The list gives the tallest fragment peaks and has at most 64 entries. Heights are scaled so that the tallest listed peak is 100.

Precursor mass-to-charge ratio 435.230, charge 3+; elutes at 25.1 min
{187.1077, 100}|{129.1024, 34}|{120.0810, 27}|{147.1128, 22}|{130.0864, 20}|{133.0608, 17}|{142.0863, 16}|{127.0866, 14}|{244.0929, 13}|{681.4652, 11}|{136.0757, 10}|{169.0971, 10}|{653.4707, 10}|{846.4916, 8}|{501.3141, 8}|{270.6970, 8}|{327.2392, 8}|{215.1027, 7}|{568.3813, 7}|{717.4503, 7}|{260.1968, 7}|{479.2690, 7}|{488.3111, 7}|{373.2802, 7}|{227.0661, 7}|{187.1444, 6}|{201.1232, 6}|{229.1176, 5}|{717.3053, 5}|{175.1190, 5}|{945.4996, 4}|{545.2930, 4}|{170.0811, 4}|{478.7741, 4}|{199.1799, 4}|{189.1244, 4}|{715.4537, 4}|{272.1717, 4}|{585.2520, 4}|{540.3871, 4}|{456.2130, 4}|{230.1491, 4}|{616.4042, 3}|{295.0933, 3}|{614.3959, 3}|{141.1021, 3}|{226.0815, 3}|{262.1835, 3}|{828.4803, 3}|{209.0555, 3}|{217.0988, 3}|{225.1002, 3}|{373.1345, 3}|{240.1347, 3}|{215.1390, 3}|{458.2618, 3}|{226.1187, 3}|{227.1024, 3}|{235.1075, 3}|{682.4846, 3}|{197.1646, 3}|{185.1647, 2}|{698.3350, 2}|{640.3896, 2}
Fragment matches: y1 +K at 147.1128, y2 +L at 260.1968, y3 +L at 373.2802, y3^2 at 187.1444, y4 +D at 488.3111, y5 +K at 616.4042, y6 +T at 717.4503, y7 +E at 846.4916, y9^2 +DQ at 545.2930, b2 +DV at 215.1027, y1-H2O at 129.1024, y1-NH3 at 130.0864, y7-H2O at 828.4803, y8-H2O^2 at 478.7741, y8-NH3^2 at 479.2690, a2 at 187.1077, internal DL-CO at 201.1232, internal DL at 229.1176, internal TK at 230.1491, internal DQ at 244.0929, internal DQE at 373.1345, internal TKDL at 458.2618
Rank 1: DVDQETKDLLK
Estimated confidence: 99%
PTMs: none; Elemental formula: C55H94N14O22; Theoretical neutral mass: 1302.6667 Da; Neutral mass: 1302.668 Da; Cleavage: one end was not made by the enzyme; Residues whose order the peaks leave open: D1-V2, D3-Q4

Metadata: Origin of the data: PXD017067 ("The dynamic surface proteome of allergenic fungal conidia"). Conditions of this sample: organism: Alternaria alternata; material: resting conidia. Proteolysis: trypsin. Recorded on Q Exactive.